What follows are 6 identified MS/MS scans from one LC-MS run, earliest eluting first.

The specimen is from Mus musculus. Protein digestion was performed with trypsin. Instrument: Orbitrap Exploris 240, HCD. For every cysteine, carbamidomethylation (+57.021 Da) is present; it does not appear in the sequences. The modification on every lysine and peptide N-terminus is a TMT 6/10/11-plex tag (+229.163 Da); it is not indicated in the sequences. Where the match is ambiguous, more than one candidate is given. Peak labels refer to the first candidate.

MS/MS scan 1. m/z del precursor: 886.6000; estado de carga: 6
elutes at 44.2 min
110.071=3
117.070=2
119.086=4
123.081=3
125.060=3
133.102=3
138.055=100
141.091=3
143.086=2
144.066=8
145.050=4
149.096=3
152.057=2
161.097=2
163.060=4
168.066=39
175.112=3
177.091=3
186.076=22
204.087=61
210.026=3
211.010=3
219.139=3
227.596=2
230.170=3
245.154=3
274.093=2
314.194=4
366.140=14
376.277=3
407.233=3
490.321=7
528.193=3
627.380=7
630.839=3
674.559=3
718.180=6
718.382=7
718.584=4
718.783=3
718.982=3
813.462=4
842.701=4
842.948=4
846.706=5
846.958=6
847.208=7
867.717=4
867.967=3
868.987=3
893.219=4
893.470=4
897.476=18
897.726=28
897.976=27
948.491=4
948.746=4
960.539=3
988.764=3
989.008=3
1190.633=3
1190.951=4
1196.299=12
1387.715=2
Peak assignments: y1 +K (376.277); y2 +N (490.321); y3 +H (627.380); y3++ (314.194); y4 +W (813.462); y4++ (407.233); y8++ (630.839); b4 (960.539); HexNAc fragment (138.055); HexNAc fragment (144.066); HexNAc-2H2O (168.066); HexNAc-H2O (186.076); HexNAc (204.087); HexHexNAc (366.140); Hex2HexNAc (528.193); Y1^5 (718.180); Y0++++ (846.706); Y1++++ (897.476); Y3++++ (988.764); Y1+++ (1196.299); imm H (110.071); tag ion (230.170); Y1^5 isotope (718.382); Y1^5 2nd isotope (718.584); Y1^5 3rd isotope (718.783); Y0++++ isotope (846.958); Y0++++ 2nd isotope (847.208); Y1++++ isotope (897.726); Y1++++ 2nd isotope (897.976); Y3++++ isotope (989.008)
Leading candidate: EKEDRPFHQAVVNDTQAFWHNK, glycosylated (about 1931 Da of glycan, composition uncertain) (good, 90%)
Neutral mass: 5313.556 Da

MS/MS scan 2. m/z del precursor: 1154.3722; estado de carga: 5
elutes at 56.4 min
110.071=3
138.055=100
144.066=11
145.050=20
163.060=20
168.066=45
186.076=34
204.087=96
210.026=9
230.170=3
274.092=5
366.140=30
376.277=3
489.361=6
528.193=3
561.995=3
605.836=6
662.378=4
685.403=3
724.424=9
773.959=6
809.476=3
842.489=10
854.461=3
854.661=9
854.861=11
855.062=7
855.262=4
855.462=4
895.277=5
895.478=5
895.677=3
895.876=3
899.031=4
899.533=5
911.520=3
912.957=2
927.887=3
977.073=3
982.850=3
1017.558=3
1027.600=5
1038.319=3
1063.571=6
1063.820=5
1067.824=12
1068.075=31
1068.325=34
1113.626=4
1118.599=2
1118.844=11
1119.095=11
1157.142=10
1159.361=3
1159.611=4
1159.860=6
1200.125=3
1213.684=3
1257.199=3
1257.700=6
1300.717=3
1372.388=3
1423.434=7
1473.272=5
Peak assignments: y1 +K (376.277); y2 +L (489.361); y8++ (724.424); y9++ +V (773.959); y10++ +H (842.489); y10+++ (561.995); y11++ +I (899.031); y13++ +GV (977.073); y14++ +T (1027.600); y14+++ (685.403); y16++ +GD (1113.626); y17++ +S (1157.142); y18++ +I (1213.684); y19++ +S (1257.199); y20++ +S (1300.717); y23++ +GCQ (1473.272); HexNAc fragment (138.055); HexNAc fragment (144.066); HexNAc-2H2O (168.066); HexNAc-H2O (186.076); HexNAc (204.087); HexHexNAc (366.140); Hex2HexNAc (528.193); Y1^5 (854.461); Y1++++ (1067.824); Y2++++ (1118.599); Y1+++ (1423.434); imm H (110.071); tag ion (230.170); Y1^5 isotope (854.661); Y1^5 2nd isotope (854.861); Y1^5 3rd isotope (855.062); y11++ isotope (899.533); Y1++++ isotope (1068.075); Y1++++ 2nd isotope (1068.325); Y2++++ isotope (1118.844); Y2++++ 2nd isotope (1119.095); y19++ isotope (1257.700)
Leading candidate: LLNATHQIGCQSSISGDTGVIHVVEKEEDLK carrying about 1703 Da of N-glycan of unsettled composition (good, 90%)
Neutral mass: 5766.825 Da

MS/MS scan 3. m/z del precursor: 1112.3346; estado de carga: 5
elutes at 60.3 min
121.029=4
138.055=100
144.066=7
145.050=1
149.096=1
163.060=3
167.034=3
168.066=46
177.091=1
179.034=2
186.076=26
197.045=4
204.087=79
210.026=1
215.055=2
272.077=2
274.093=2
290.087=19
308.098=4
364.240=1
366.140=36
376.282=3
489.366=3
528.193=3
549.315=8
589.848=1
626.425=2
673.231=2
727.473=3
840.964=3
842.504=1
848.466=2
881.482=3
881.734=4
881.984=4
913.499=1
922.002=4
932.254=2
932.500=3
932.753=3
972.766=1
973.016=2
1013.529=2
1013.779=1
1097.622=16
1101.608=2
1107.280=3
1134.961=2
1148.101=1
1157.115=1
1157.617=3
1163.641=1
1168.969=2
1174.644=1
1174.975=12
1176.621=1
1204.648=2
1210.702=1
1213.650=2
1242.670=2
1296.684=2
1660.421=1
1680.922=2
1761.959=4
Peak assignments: y1 +K (376.282); y2 +L (489.366); y3 +H (626.425); y4 +T (727.473); y4++ (364.240); y5 +D (842.504); y8 +PAS (1097.622); y8++ (549.315); y9 +L (1210.702); y14 (1680.922); y14++ (840.964); b6++ (589.848); HexNAc fragment (138.055); HexNAc fragment (144.066); HexNAc-2H2O (168.066); HexNAc-H2O (186.076); HexNAc (204.087); NeuAc-H2O (274.093); HexHexNAc (366.140); Hex2HexNAc (528.193); Y1++++ (881.482); Y2++++ (932.254); Y3++++ (972.766); Y0+++ (1107.280); Y1+++ (1174.975); Y2+++ (1242.670); Y3+++ (1296.684); Y0++ (1660.421); Y1++ (1761.959); Y1++++ isotope (881.734); Y1++++ 2nd isotope (881.984); Y2++++ isotope (932.500); Y2++++ 2nd isotope (932.753); Y3++++ isotope (973.016)
Leading candidate: CFANKVNLSFPSAQSLPASDTHLK with an N-glycan of about 2238 Da, composition not settled (good, 90%)
Neutral mass: 5556.637 Da

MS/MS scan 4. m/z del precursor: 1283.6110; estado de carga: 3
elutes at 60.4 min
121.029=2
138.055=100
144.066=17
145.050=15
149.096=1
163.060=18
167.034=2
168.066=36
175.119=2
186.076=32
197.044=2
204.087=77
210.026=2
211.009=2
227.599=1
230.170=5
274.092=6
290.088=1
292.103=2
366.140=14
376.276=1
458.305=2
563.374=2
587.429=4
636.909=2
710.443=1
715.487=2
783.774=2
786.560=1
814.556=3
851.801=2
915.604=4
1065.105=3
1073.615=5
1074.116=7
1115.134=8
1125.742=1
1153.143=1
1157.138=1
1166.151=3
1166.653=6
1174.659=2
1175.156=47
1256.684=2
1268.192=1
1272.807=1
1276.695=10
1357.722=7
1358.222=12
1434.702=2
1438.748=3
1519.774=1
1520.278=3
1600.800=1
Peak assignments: y1 +R (175.119); b1 +K (587.429); b2 +Q (715.487); b3 +V (814.556); b4 +T (915.604); b4++ (458.305); b6 +PL (1125.742); b6++ (563.374); b7 +F (1272.807); b7++ (636.909); b8++ +F (710.443); a3 (786.560); HexNAc fragment (138.055); HexNAc fragment (144.066); HexNAc-2H2O (168.066); HexNAc-H2O (186.076); HexNAc (204.087); HexHexNAc (366.140); Y1+++ (783.774); Y0++ (1073.615); Y1++ (1175.156); Y2++ (1276.695); Y3++ (1357.722); Y4++ (1438.748); Y5++ (1519.774); tag ion (230.170); Y0++ isotope (1074.116); Y3++ isotope (1358.222); Y5++ isotope (1520.278)
Leading candidate: KQVTPLFFYFQNR carrying about 1703 Da of N-glycan of unsettled composition (good, 90%)
Neutral mass: 3847.811 Da

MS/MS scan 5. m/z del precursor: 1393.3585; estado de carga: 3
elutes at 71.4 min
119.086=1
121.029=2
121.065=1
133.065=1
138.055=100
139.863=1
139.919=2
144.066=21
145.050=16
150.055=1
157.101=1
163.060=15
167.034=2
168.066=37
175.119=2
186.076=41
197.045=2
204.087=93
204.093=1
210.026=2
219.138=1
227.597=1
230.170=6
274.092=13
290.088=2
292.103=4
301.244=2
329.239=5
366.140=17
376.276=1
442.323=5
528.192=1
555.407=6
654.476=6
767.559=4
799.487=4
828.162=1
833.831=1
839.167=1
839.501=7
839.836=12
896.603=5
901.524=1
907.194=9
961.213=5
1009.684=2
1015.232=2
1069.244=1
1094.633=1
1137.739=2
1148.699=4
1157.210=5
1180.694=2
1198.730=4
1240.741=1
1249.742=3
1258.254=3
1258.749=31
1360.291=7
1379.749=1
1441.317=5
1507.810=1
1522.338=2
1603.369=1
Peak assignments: y1 +R (175.119); b1 +V (329.239); b2 +L (442.323); b3 +L (555.407); b4 +V (654.476); b5 +L (767.559); b6 +E (896.603); b7 +L (1009.684); b8 +Q (1137.739); a1 (301.244); HexNAc fragment (138.055); HexNAc fragment (144.066); HexNAc-2H2O (168.066); HexNAc-H2O (186.076); HexNAc (204.087); HexHexNAc (366.140); Hex2HexNAc (528.192); Y1+++ (839.501); Y2+++ (907.194); Y3+++ (961.213); Y4+++ (1015.232); Y5+++ (1069.244); Y0++ (1157.210); Y1++ (1258.749); Y2++ (1360.291); Y3++ (1441.317); Y4++ (1522.338); Y5++ (1603.369); tag ion (230.170); Y1+++ isotope (839.836)
Leading candidate: VLLVLELQGLQKNMTR, glycosylated (about 1865 Da of glycan, composition uncertain) (good, 90%)
Neutral mass: 4177.054 Da

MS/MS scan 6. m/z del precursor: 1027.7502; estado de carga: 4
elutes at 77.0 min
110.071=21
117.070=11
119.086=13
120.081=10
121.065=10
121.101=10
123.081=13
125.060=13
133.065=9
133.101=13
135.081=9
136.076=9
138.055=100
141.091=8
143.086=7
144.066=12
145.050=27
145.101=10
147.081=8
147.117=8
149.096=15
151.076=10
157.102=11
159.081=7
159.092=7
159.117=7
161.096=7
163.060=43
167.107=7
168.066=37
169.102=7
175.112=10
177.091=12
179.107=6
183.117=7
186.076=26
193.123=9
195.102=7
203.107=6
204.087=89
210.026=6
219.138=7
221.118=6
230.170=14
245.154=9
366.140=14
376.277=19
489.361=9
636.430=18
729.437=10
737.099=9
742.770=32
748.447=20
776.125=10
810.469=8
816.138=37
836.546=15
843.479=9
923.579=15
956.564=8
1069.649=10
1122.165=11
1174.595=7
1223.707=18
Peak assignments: y1 +K (376.277); y2 +L (489.361); y3 +F (636.430); y5 +SI (836.546); y6 +S (923.579); b5 (729.437); b6 +N (843.479); b7 +L (956.564); b8 +L (1069.649); HexNAc fragment (138.055); HexNAc fragment (144.066); HexNAc-2H2O (168.066); HexNAc-H2O (186.076); HexNAc (204.087); HexHexNAc (366.140); Y0+++ (748.447); Y1+++ (816.138); Y0++ (1122.165); Y1++ (1223.707); imm H (110.071); imm F (120.081); tag ion (230.170)
Leading candidate: LSALDNLLN[Glycan:HexNAc2Hex9]HSSIFLK (good, 90%)
Modified residues: an N-glycan of composition HexNAc2Hex9 on N9
Neutral mass: 4106.972 Da